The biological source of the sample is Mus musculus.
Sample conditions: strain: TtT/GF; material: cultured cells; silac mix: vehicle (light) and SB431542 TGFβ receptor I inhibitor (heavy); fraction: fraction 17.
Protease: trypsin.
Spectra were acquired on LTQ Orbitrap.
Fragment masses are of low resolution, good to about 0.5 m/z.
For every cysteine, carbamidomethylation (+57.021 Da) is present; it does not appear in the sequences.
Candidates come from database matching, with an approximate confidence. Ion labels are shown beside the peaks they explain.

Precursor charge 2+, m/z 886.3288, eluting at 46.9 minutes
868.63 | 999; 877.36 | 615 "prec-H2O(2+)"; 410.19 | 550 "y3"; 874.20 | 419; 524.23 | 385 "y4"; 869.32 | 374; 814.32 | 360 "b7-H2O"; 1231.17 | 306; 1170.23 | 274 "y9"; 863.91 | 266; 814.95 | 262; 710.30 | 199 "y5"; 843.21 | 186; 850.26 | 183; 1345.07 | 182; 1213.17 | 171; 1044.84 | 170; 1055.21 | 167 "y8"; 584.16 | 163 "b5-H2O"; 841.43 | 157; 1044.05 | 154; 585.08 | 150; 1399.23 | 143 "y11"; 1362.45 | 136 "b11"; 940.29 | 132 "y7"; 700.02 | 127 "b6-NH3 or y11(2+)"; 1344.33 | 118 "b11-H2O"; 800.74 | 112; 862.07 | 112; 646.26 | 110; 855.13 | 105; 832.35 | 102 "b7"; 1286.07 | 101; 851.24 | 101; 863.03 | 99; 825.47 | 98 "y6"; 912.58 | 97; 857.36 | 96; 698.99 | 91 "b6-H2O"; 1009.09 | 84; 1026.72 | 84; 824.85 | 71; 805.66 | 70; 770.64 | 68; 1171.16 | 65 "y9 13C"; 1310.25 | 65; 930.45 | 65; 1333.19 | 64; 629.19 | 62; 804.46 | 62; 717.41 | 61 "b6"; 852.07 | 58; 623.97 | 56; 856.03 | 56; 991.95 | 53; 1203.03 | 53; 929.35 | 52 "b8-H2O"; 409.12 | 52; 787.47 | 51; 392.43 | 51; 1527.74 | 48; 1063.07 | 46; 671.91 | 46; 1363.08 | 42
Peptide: QDENDDDDDWNPCK[Label:13C(6)]
P(correct): 0.99
Other contenders: none found
Elemental formula: C63[13C]6H96N20O33S; Intensity explained: 38%; Bond coverage: 8 of 13; Source protein: Importin subunit beta-1 (Kpnb1, P70168); Organism: Mus musculus; Measured neutral mass: 1770.643 Da